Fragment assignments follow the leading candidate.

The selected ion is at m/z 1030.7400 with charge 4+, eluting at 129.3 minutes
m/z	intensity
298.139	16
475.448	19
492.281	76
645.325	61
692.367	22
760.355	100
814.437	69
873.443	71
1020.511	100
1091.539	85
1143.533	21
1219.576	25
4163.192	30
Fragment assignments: b3 298.139, internal PPPLS 492.281, y6 645.325, b7 692.367, y7 760.355, y8 873.443, y9 1020.511, y10 1091.539
Ranking:
1. EAPPPLSPPQPASPAEEDKMPPYDEQTQAFIDAAQEAR selected as M+1 [60%]
2. none of these [40%]
Measured neutral mass: 4118.931 Da (M+1 peak)

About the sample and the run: Material from Homo sapiens was analysed. The sample: material: cord blood-derived erythroid cells; method: label-free, Q Exactive. The peptide ions were fragmented by HCD.